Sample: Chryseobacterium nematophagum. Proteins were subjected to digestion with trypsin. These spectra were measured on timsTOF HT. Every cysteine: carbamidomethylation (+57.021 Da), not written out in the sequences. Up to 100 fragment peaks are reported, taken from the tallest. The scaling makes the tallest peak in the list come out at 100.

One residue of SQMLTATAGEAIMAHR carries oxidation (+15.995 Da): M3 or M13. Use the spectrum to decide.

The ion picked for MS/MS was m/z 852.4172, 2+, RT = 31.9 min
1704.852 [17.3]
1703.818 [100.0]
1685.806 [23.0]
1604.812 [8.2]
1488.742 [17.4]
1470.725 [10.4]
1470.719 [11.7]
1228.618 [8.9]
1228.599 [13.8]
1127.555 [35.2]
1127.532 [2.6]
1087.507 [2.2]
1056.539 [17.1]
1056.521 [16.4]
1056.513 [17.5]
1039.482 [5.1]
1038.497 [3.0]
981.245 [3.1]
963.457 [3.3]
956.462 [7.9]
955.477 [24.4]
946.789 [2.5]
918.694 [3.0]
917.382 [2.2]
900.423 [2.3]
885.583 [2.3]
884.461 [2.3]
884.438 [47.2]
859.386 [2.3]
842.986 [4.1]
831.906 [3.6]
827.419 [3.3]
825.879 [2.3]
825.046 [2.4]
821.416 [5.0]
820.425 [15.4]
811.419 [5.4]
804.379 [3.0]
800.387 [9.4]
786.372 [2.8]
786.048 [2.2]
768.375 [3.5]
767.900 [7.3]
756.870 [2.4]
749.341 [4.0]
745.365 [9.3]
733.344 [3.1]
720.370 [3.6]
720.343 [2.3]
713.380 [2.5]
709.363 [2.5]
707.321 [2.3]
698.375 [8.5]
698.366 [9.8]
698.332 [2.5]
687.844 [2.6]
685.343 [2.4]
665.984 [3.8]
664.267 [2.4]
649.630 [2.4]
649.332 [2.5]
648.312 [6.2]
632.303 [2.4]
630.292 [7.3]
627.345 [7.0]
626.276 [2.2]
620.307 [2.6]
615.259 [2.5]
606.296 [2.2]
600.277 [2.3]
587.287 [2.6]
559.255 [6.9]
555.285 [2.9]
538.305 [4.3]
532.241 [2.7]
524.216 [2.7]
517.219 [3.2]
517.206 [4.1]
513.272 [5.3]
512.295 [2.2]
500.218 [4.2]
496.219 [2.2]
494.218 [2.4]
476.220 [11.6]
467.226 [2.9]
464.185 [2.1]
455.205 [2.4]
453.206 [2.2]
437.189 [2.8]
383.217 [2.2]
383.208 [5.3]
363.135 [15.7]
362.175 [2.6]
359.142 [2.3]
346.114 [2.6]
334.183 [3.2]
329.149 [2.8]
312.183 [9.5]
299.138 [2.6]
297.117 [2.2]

What is seen for y(8) at 884.438, y(9) at 955.477 and y(11) at 1127.555 fits M3 and does not fit M13. M3 is the site: SQM(ox)LTATAGEAIMAHR.

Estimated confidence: 0.99
Peak labels: 312.183 y(2); 383.217 y(3); 627.345 y(5); 698.375 y(6); 827.419 y(7); 884.438 y(8); 955.477 y(9); 1056.521 y(10); 1127.555 y(11); 1228.618 y(12); 1488.742 y(14); 363.135 b(3); 476.220 b(4); 648.312 b(6); 749.341 b(7); 1038.497 y(10)-H2O; 1039.482 y(10)-NH3; 555.285 y(11)-H2O^2+; 606.296 y(12)-NH3^2+; 1470.719 y(14)-H2O; 800.387 y(15)-NH3^2+; 299.138 b(3)-CH4SO; 513.272 b(5)-CH4SO; 559.255 b(5)-H2O; 630.292 b(6)-H2O; 859.386 b(9)-H2O; 620.307 a(6); 1703.818 parent; 329.149 int. AGEA; 362.175 int. M(ox)LT